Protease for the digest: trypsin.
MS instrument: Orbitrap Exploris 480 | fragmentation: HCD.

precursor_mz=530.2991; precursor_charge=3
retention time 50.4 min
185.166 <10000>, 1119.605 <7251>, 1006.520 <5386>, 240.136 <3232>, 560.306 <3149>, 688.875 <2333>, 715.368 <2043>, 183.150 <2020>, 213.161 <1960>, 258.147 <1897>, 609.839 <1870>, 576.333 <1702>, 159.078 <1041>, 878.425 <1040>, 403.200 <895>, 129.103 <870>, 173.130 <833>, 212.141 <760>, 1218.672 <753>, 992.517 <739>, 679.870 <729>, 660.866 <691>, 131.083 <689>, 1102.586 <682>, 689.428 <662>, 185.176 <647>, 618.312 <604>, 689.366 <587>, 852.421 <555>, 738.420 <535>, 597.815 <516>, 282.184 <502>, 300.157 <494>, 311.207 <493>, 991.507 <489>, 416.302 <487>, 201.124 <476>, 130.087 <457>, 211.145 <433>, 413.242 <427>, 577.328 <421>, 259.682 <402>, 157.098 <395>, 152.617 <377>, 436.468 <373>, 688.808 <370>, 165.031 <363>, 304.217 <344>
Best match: LVGTVLN(-nh3)GYLC(cam)LRK
Match confidence: moderate, 70%
Measured neutral mass: 1587.875 Da
Identified fragments: 129.103 [y1-H2O] | 130.087 [y1-NH3] | 131.083 [internal GT-CO] | 157.098 [internal VG] | 159.078 [internal GT] | 173.130 [internal TV-CO] | 185.166 [a2] | 201.124 [internal TV] | 213.161 [b2] | 240.136 [internal VGT-H2O] | 258.147 [internal VGT] | 416.302 [y3] | 560.306 [y9++] | 576.333 [y4] | 609.839 [y10++] | 679.870 [y12-H2O++] | 688.875 [y12++] | 1006.520 [y8] | 1102.586 [y9-NH3] | 1119.605 [y9] | 1218.672 [y10]